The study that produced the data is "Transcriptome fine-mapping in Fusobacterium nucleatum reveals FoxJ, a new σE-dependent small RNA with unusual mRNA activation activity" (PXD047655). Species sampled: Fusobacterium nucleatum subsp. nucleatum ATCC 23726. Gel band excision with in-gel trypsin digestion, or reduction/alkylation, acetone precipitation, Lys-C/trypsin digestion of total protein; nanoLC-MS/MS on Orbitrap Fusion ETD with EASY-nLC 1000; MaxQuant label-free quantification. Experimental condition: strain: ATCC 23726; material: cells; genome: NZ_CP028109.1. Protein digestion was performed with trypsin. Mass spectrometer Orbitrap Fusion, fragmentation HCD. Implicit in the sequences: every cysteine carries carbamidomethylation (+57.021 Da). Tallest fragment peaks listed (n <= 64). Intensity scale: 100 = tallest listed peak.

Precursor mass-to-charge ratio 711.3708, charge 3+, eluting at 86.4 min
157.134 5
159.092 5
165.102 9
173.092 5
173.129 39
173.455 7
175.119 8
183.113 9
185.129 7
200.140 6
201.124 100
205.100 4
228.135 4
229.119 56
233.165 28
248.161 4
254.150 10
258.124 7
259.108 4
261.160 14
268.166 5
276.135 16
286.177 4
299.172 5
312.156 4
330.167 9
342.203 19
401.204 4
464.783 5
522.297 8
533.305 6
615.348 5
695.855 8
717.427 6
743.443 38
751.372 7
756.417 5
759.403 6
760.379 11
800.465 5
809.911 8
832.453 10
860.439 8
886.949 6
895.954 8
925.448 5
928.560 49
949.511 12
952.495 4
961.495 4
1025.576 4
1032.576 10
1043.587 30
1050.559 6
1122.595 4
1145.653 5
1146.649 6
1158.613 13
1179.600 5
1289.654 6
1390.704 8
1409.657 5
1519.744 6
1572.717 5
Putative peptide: DLLATVETMDN(+0.98)GKPIRETK
Confidence: very strong, 99%
Modifications: deamidation on N11
Theoretical neutral mass: 2131.0831 Da
Precursor error: +3.5 ppm
Matched intensity: 62%
Source protein: Aldehyde dehydrogenase (NAD) family protein (aldA, D5RD92)
Taxon: Fusobacterium nucleatum
Precursor neutral mass: 2131.091 Da
Order not shown by the fragments: D1-L2, G12-K13, P14-I15, R16-E17, T18-K19
Peak annotations: a2 at 201.124, b2 at 229.119, y8 at 928.560, y6 at 743.443, y9 at 1043.587, b3 at 342.203, y10 at 1158.613, y13 2+ at 760.379, TVE internal at 330.167, y12 2+ at 695.855, y15 2+ at 860.439, y12 at 1390.704, y16 2+ at 895.954, y14 2+ at 809.911, y9 2+ at 522.297, LA internal at 185.129, y13-H2O 2+ at 751.372, y13 at 1519.744, y4 at 533.305, y11 at 1289.654, y16-H2O 2+ at 886.949, y8 2+ at 464.783, AT internal at 173.092, LA-CO internal at 157.134, LAT-H2O internal at 268.166, y9-H2O at 1025.576, TVE-H2O internal at 312.156, y17 2+ at 952.495, y2 at 248.161, LAT internal at 286.177, ATVE internal at 401.204